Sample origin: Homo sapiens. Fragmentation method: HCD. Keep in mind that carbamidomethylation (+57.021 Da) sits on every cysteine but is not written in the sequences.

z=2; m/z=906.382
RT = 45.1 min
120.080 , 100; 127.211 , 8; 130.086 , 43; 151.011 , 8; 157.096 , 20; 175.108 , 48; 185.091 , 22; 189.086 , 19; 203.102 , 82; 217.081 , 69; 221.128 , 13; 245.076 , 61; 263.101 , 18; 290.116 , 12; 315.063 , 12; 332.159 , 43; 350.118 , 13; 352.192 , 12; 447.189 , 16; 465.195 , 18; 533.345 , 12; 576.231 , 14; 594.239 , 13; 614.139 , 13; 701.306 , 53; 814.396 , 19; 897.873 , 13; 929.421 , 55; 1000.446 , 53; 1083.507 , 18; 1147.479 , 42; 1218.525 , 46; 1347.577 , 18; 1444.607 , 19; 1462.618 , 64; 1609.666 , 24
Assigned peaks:
- 350.118: y3 +SED
- 701.306: y6 +HTL
- 814.396: y7 +L
- 929.421: y8 +D
- 1000.446: y9 +A
- 1147.479: y10 +M(ox)
- 1218.525: y11 +A
- 1347.577: y12 +E
- 1609.666: y14 +FD
- 203.102: b2 +TT
- 465.195: b4 +FD
- 594.239: b5 +E
- 245.076: y2-H2O
- 185.091: b2-H2O
- 332.159: b3-H2O
- 447.189: b4-H2O
- 576.231: b5-H2O
- 175.108: a2
- 897.873: precursor-NH3^2
- 189.086: int SE-CO
- 217.081: int SE
- 263.101: int FD
- 290.116: int AM(ox)A
- 120.080: immonium F
Top hit: TTFDEAM(ox)ADLHTLSED (99%)
PTMs: oxidation on M7 | Calculated monoisotopic mass: 1810.7567 Da | Cleavages seen: 9 of 15 | From protein: 14-3-3 protein sigma (SFN, P31947) | Residues: 196-211 | Protein's organism: Homo sapiens | Measured neutral mass: 1810.749 Da | Residues the ladder does not order: F3-D4, H11-L13, S14-D16